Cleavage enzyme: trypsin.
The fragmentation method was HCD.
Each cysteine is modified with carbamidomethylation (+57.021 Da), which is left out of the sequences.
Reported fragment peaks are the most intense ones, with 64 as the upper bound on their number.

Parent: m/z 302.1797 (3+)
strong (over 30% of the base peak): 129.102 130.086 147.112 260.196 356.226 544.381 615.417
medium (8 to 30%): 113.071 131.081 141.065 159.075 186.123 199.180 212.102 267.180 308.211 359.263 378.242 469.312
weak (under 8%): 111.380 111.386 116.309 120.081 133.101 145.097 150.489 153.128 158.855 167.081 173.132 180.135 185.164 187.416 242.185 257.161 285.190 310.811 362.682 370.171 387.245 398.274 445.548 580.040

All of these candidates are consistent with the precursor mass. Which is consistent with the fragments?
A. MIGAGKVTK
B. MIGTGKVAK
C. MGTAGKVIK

Best fit: C

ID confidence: secure, 99%
Fragment annotation: y1-H2O 129.102, y1-NH3 130.086, int(GT-CO) 131.081, int(GT-H2O) 141.065, y1 147.112, int(GT) 159.075, y3^2 180.135, int(GK) 186.123, y2-H2O 242.185, int(AGK) 257.161, y2 260.196, int(GKV) 285.190, y6^2 308.211, int(AGKV) 356.226, y3 359.263, y8-H2O^2 378.242, y8^2 387.245, int(GKVI) 398.274, y5 544.381, y6 615.417